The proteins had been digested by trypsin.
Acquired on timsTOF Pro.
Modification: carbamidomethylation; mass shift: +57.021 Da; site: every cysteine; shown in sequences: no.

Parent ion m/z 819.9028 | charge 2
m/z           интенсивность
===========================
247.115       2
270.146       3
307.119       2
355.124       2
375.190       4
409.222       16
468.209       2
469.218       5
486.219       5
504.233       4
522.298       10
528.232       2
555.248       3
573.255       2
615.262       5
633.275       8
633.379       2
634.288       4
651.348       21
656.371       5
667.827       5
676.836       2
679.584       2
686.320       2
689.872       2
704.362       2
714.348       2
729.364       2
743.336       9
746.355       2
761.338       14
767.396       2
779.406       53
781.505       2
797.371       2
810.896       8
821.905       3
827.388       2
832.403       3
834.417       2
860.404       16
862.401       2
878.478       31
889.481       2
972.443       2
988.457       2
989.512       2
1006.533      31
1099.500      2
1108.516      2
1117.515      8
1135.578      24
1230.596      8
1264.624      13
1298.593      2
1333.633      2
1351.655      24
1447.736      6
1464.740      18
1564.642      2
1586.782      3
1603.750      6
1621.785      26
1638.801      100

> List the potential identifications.
- SSLSEEQVQELYAR - very strong, 99%

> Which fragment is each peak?
b3-H2O at 270.146; b4 at 375.190; y3 at 409.222; b5-H2O at 486.219; b5 at 504.233; b6-H2O at 615.262; b6 at 633.275; y5 at 651.348; b7 at 761.338; y6 at 779.406; p-H2O++ at 810.896; a8 at 832.403; b8 at 860.404; y7 at 878.478; b9 at 988.457; y8-NH3 at 989.512; y8 at 1006.533; b10-H2O at 1099.500; b10 at 1117.515; y9 at 1135.578; b11 at 1230.596; y10 at 1264.624; y11-H2O at 1333.633; y11 at 1351.655; y12 at 1464.740; p at 1638.801

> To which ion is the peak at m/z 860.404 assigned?
m/z 860.404 is b8: the first 8 residues (SSLSEEQV), charge 1+.